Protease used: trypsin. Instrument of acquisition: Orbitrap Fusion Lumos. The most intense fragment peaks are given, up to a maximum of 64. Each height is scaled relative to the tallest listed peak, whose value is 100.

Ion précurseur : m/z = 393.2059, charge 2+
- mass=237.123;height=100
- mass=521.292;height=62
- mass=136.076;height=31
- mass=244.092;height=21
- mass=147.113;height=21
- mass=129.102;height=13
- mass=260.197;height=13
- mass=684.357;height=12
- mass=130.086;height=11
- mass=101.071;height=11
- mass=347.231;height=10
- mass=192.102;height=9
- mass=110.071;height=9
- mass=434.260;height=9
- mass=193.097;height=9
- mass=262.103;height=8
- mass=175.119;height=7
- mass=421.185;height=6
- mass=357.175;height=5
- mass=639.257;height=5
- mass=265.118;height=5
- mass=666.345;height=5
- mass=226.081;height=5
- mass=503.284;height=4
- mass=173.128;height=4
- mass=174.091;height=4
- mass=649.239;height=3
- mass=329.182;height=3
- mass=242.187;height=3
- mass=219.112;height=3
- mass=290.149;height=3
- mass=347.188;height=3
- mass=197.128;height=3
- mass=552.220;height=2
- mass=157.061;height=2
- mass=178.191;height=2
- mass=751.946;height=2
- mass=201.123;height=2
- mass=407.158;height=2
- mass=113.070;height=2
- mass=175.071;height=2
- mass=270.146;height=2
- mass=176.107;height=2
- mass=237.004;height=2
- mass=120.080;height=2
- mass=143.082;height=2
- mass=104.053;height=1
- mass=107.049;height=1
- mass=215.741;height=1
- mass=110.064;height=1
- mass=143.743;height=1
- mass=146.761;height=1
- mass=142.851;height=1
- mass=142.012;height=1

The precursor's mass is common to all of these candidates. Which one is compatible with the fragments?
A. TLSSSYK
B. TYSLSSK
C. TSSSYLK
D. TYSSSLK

Answer: D (TYSSSLK).

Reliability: 99%
Fragment ions: 129.102 y1-H2O+, 130.086 y1-NH3+, 136.076 imm. Y, 147.113 y1+, 157.061 int. SS-H2O, 173.128 int. SL-CO, 175.071 int. SS, 201.123 int. SL, 237.123 a2+, 242.187 y2-H2O+, 244.092 int. SSS-H2O, 260.197 y2+, 262.103 int. SSS, 265.118 b2+, 347.231 y3+, 434.260 y4+, 503.284 y5-H2O+, 521.292 y5+, 666.345 y6-H2O+, 684.357 y6+